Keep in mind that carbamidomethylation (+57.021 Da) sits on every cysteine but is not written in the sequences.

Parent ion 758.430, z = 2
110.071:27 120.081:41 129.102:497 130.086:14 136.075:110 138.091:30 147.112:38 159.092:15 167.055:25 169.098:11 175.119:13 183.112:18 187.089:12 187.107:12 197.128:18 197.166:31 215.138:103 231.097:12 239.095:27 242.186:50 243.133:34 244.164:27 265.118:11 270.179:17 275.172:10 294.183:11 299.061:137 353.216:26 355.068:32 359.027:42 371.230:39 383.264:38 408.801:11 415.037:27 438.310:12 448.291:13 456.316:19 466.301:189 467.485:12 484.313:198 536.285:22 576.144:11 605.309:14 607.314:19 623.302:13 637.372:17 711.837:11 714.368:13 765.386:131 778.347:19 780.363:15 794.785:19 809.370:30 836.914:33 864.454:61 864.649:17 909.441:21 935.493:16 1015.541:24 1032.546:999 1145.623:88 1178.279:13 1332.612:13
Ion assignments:
- 1032.546: y12
- 129.102: y1-H2O
- 484.313: b4
- 466.301: b4-H2O
- 765.386: y9
- 215.138: a2
- 1145.623: y13
- 864.454: y10
- 242.186: internal IK
- 120.081: imm. F
- 371.230: b3
- 147.112: y1
- 243.133: b2
- 353.216: b3-H2O
- 1015.541: y12-NH3
- 536.285: y6
- 456.316: a4
- 607.314: y7
- 637.372: y14²⁺
- 935.493: y11
- 130.086: y1-NH3
- 169.098: internal PA
- 275.172: y3
Top candidate: EIKLPAVGTAGGFGAK, confident
Mods: none
Monoisotopic mass: 1514.8457 Da
Explained intensity: 73%
Source protein: prolyl oligopeptidase (SAMN05444388_101632, A0A1M5GZK3)
Taxon: Flavobacterium johnsoniae
Residues the ladder does not order: E1-I2, G8-T9, G11-F13, G14-A15

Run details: The sample comes from Flavobacterium johnsoniae. Conditions of this sample: strain: CJ1827 (streptomycin-resistant derivative of ATCC 17061); material: cell lysate; medium: Casitone Yeast Extract (CYE); extract: anti-GFP co-immunoprecipitation after DSSO cross-linking. Digestion: trypsin. Recorded on Q Exactive Plus. The software merged each recognised isotope cluster into one peak at charge 1.